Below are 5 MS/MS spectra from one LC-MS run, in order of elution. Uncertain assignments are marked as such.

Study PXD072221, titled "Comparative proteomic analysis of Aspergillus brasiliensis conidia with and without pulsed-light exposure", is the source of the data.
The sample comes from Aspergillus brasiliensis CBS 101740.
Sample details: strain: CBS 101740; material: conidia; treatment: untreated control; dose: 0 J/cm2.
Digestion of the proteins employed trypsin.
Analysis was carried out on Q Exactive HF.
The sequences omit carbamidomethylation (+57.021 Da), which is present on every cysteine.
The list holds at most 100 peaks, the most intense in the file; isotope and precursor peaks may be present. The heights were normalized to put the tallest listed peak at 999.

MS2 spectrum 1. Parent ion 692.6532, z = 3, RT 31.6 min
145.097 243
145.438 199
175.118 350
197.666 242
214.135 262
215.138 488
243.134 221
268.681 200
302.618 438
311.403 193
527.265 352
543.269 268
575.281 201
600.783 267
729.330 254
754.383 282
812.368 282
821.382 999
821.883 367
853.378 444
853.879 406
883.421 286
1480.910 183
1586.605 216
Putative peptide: unidentified
Precursor neutral mass: 2074.938 Da

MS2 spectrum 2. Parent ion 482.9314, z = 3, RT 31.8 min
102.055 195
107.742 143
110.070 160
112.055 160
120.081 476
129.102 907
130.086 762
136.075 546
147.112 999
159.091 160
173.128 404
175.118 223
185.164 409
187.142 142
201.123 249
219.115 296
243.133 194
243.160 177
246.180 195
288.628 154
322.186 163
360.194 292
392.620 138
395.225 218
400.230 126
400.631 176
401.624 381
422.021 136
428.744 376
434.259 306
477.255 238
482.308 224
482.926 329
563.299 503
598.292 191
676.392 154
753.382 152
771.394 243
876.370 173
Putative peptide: DKRLEELESTVK (confidence 0.98)
Precursor neutral mass: 1445.772 Da
Fragment assignments: 102.055 immonium E; 129.102 y1-H2O; 130.086 y1-NH3; 147.112 y1; 246.180 y2; 400.230 b3; 434.259 y4; 477.255 precursor-NH3+++; 482.926 precursor+++; 563.299 y5; 676.392 y6; 753.382 b6-H2O; 771.394 b6

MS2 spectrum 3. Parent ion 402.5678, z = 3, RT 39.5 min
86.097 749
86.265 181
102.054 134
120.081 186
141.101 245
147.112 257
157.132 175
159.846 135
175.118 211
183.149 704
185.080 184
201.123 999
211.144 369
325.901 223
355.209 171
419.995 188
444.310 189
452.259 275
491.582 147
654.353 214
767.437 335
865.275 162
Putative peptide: DLPIITTPHAK (confidence 0.90)
Precursor neutral mass: 1204.682 Da
Fragment assignments: 86.097 immonium L/I; 147.112 y1; 183.149 internal-LP-CO; 201.123 a2; 211.144 internal-LP; 355.209 y3; 452.259 y4; 654.353 y6; 767.437 y7

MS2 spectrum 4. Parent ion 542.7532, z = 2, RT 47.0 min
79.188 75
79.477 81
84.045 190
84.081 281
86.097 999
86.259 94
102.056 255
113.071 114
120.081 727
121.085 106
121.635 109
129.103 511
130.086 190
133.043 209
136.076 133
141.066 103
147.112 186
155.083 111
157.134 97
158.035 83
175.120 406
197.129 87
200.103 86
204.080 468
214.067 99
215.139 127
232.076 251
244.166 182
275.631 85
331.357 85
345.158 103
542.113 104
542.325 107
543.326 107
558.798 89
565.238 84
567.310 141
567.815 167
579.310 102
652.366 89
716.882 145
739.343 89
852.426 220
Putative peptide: not identified
Precursor neutral mass: 1083.492 Da

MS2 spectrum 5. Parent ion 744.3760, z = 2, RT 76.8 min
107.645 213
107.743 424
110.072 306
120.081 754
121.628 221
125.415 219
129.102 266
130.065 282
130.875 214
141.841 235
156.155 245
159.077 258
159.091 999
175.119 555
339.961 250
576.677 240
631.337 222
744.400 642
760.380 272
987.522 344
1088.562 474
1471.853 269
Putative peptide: GGVWTNIEDEVLR (confidence 0.90)
Precursor neutral mass: 1486.737 Da
Fragment assignments: 159.091 immonium W; 175.119 y1; 631.337 y5; 760.380 y6; 987.522 y8; 1088.562 y9